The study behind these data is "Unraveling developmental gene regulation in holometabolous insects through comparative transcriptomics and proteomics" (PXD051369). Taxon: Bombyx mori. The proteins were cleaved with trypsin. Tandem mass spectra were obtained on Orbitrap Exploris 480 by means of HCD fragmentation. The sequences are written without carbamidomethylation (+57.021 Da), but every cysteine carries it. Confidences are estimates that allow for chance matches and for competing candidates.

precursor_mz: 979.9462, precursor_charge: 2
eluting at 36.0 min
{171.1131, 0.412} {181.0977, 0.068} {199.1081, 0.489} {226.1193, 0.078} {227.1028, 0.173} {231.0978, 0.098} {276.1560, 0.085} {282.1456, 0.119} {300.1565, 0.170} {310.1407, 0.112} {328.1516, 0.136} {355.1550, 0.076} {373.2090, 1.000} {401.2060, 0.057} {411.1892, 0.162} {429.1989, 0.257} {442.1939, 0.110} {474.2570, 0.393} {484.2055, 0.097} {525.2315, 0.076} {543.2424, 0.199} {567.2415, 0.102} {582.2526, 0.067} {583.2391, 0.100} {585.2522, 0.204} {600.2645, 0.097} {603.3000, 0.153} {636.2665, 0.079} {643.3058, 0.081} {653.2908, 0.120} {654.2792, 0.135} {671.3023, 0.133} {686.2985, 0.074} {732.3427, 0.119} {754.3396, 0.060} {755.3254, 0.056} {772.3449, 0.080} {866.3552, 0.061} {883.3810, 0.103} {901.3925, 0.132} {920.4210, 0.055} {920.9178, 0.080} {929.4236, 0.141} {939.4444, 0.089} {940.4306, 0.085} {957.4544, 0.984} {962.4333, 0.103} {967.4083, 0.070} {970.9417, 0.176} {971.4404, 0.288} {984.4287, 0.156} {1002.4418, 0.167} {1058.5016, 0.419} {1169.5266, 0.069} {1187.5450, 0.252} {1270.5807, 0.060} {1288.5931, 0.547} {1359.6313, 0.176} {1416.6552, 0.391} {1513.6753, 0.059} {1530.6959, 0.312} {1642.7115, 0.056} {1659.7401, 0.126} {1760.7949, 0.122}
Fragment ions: y2 +EK (276.16), y3 +P (373.21), y4 +T (474.26), y5 +E (603.30), y6 +E (732.34), y8 +PQ (957.45), y9 +T (1058.50), y10 +E (1187.55), y11 +T (1288.59), y12 +A (1359.63), y13 +G (1416.66), y14 +N (1530.70), y15 +E (1659.74), y16 +T (1760.79), y17^2 +P (929.42), b2 +TP (199.11), b3 +T (300.16), b4 +E (429.20), b5 +N (543.24), b6 +G (600.26), b7 +A (671.30), b8 +T (772.34), b9 +E (901.39), b10 +T (1002.44), y8-H2O (939.44), y8-NH3 (940.43), y10-H2O (1169.53), y11-H2O (1270.58), y14-NH3 (1513.68), y15-NH3 (1642.71), y17-H2O^2 (920.42), y17-NH3^2 (920.92), b2-H2O (181.10), b3-H2O (282.15), b4-H2O (411.19), b5-H2O (525.23), b6-H2O (582.25), b6-NH3 (583.24), b7-H2O (653.29), b7-NH3 (654.28), b8-H2O (754.34), b8-NH3 (755.33), b9-H2O (883.38), b10-H2O (984.43), a2 (171.11), a4 (401.21), a7 (643.31), p-H2O^2 (970.94), p-NH3^2 (971.44), internal-PQ (226.12), internal-PE (227.10), internal-TE (231.10), internal-PTE-H2O (310.14), internal-PTE (328.15), internal-PTEN (442.19), internal-PQEE (484.21), internal-PQEET (585.25)
Best match: TPTENGATETPQEETPEK (prob. 99%)
Modified residues: none; Molecular formula: C80H127N21O36; Calculated monoisotopic mass: 1957.8753 Da; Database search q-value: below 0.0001; Protein match: Enoyl reductase (ER) domain-containing protein (100101183, A0A8R2C9J6); Location: 16-33; Measured neutral mass: 1957.878 Da; Stretches of unproven order: P11-Q12, E17-K18